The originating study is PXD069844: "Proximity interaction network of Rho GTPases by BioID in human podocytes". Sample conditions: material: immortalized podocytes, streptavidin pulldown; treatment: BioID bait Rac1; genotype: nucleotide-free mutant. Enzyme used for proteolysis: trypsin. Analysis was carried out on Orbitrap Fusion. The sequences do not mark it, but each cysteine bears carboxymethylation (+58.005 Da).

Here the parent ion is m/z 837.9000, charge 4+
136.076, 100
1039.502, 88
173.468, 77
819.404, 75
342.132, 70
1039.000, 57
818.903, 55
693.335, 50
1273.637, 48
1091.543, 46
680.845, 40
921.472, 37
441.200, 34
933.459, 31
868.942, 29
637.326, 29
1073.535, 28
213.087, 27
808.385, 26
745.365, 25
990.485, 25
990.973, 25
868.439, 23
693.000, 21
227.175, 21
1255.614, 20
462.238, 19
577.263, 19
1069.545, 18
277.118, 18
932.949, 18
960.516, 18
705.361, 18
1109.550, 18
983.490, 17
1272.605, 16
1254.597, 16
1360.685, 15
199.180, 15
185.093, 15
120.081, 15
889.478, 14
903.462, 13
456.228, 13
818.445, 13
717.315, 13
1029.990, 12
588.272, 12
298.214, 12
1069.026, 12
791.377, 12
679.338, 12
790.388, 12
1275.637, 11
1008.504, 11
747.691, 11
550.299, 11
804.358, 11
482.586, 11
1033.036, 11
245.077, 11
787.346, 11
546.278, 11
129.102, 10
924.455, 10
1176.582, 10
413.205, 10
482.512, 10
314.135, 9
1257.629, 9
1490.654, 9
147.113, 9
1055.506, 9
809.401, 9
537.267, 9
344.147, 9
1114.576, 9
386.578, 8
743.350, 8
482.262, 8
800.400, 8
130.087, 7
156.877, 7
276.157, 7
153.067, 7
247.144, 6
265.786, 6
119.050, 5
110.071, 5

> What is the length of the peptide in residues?
The peptide has 29 residues.

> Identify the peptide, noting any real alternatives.
EGILHEELSTYPDEVFESPSEAALKDWEK (secure)

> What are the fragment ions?
H immonium (110.071) | F immonium (120.081) | y(1)-H2O+ (129.102) | y(1)-NH3+ (130.087) | Y immonium (136.076) | y(1)+ (147.113) | internal SP (185.093) | internal IL-CO (199.180) | internal PD (213.087) | internal IL (227.175) | internal DE (245.077) | internal VF (247.144) | y(2)+ (276.157) | internal FE (277.118) | internal ESP (314.135) | internal PDE (342.132) | internal DEV (344.147) | internal PDEV (441.200) | y(3)+ (462.238) | b(10)-H2O++ (546.278) | b(5)+ (550.299) | y(4)+ (577.263) | internal PDEVF (588.272) | y(11)++ (637.326) | b(6)+ (679.338) | y(12)++ (680.845) | y(18)+++ (693.000) | y(18)+++ M+1 (693.335) | y(5)+ (705.361) | internal PDEVFE (717.315) | y(13)++ (745.365) | b(7)-H2O+ (790.388) | b(7)+ (808.385) | y(6)+ (818.445) | y(14)++ (818.903) | y(14)++ M+1 (819.404) | y(15)++ (868.439) | y(15)++ M+1 (868.942) | y(7)+ (889.478) | b(8)-H2O+ (903.462) | b(8)+ (921.472) | y(16)-NH3++ (924.455) | y(16)++ (932.949) | y(16)++ M+1 (933.459) | y(8)+ (960.516) | b(9)-H2O+ (990.485) | b(9)+ (1008.504) | y(18)-H2O++ (1029.990) | y(18)++ (1039.000) | y(18)++ M+1 (1039.502) | b(10)-H2O+ (1091.543) | b(10)+ (1109.550) | y(10)+ (1176.582) | b(11)-H2O+ (1254.597) | y(11)-H2O+ (1255.614) | b(11)+ (1272.605) | y(11)+ (1273.637) | y(12)+ (1360.685)

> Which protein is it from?
Inactive rhomboid protein 1 (RHBDF1, Q96CC6), residues 266 to 294.

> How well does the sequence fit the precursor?
The computed m/z is 837.9003; the error is therefore -0.4 ppm.

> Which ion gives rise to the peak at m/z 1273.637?
The annotation at m/z 1273.637 is y(11)+, which stands for the last 11 residues (PSEAALKDWEK), charge 1+.